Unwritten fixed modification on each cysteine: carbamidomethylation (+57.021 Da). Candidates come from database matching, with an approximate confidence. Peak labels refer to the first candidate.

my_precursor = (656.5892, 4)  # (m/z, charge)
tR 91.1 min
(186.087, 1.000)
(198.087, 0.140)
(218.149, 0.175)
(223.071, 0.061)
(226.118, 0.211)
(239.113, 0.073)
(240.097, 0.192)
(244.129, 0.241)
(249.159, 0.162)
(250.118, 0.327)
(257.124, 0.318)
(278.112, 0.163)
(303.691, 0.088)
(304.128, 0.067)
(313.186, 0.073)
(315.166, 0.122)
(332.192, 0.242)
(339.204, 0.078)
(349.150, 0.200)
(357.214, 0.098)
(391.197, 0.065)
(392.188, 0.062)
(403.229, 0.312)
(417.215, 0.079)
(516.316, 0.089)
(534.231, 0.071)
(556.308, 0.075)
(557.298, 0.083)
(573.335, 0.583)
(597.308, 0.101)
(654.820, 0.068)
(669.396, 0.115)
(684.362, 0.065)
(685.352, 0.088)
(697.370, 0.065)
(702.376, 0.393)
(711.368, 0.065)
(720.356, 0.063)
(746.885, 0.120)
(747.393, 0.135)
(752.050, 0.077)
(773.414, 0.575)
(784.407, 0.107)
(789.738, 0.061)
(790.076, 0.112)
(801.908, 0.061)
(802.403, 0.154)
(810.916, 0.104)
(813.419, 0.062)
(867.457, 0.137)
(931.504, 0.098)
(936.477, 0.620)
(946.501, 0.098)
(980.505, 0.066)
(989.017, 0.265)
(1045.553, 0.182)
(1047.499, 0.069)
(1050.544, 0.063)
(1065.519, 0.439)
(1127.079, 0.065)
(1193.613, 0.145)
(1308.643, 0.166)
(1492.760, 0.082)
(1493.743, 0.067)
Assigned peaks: 218.149 y2 | 332.192 y3 | 403.229 y4 | 516.316 y5 | 573.335 y6 | 702.376 y7 | 773.414 y8 | 936.477 y9 | 1065.519 y10 | 1193.613 y11 | 597.308 y11^2 | 1308.643 y12 | 654.820 y12^2 | 711.368 y13^2 | 1492.760 y14 | 746.885 y14^2 | 810.916 y15^2 | 867.457 y16^2 | 931.504 y17^2 | 989.017 y18^2 | 1045.553 y19^2 | 697.370 y19^3 | 789.738 y21^3 | 813.419 y22^3 | 186.087 b2 | 257.124 b3 | 534.231 b5 | 315.166 y3-NH3 | 556.308 y6-NH3 | 684.362 y7-H2O | 685.352 y7-NH3 | 1047.499 y10-H2O | 801.908 y15-H2O^2 | 802.403 y15-NH3^2 | 980.505 y18-NH3^2 | 239.113 b3-H2O | 240.097 b3-NH3 | 244.129 int(DK) | 250.118 int(NY-CO) | 278.112 int(NY) | 313.186 int(LQA) | 349.150 int(ANY) | 357.214 int(IDK) | 391.197 int(NYI) | 747.393 y14^2 13C | 790.076 y21^3 13C
Proposed peptide: NAANYIDKLQALDKEYAEGLANAK (99%)
Calculated mass: 2622.3289 Da | Precursor error: -0.5 ppm | Explained intensity: 84% | Observed mass: 2622.328 Da | Residues the ladder does not order: N1-A2, N4-Y5, A23-K24

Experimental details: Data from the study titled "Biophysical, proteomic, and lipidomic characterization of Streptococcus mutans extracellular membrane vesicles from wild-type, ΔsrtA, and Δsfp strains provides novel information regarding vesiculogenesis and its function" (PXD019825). Sample from Streptococcus mutans serotype C. Sample conditions: material: cytoplasmic membrane; medium: Terleckyj defined medium; genotype: wild type. enzyme=trypsin. Mass spectrometer used: Q Exactive HF.